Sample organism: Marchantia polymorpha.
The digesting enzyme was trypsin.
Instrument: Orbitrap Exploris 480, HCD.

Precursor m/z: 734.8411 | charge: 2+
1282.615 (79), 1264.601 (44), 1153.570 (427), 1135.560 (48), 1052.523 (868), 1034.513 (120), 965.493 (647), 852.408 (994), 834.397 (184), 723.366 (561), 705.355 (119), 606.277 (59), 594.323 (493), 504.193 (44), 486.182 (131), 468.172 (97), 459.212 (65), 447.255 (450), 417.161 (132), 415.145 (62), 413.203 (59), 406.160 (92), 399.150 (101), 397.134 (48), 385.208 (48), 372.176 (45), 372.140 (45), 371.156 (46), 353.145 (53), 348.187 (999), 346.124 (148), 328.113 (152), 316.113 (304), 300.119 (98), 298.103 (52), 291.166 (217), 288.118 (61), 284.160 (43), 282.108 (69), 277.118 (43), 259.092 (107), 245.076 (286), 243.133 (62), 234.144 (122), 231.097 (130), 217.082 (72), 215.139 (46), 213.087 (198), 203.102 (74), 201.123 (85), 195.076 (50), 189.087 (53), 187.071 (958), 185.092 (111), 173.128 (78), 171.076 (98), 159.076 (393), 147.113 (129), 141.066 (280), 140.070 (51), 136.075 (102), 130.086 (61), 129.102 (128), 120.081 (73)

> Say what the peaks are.
348.19	y4
852.41	y8
187.07	b2
1052.52	y10
965.49	y9
723.37	y7
594.32	y6
447.26	y5
1153.57	y11
159.08	a2
316.11	b3
245.08	int(DE)
291.17	y3
213.09	int(ET-H2O)
834.40	y8-H2O
328.11	int(DET-H2O)
346.12	int(DET)
417.16	b4
486.18	b5-H2O
231.10	int(ET)
147.11	y1
129.10	y1-H2O
234.14	y2
1034.51	y10-H2O
705.36	y7-H2O
259.09	int(EE)
399.15	b4-H2O
171.08	int(TS-H2O)
406.16	int(EEF)
201.12	int(SL)
1282.62	y12
173.13	int(SL-CO)
203.10	int(ET-CO)
120.08	imm(F)
217.08	int(DE-CO)
243.13	int(LE)
288.12	a3
130.09	y1-NH3
189.09	int(TS)
298.10	b3-H2O
1135.56	y11-H2O
215.14	int(LE-CO)
372.18	int(LEE)
1264.60	y12-H2O
504.19	b5
277.12	int(EF)

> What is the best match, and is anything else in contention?
* ADETSLEEFVGGSK | confident, 99%

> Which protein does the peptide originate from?
Eukaryotic translation initiation factor 5B (AXG93_4242s1090, A0A176VVP8), residues 105 to 118; it is shared, with other genes numbering 1.

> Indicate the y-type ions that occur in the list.
y1, y2, y3, y4, y5, y6, y7, y8, y9, y10, y11 and y12.

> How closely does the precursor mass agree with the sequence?
The mass error is -3.6 ppm, as the calculated m/z is 734.8437.

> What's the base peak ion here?
At m/z 348.187 the ion is y4, which denotes the last 4 residues (GGSK), charge 1+.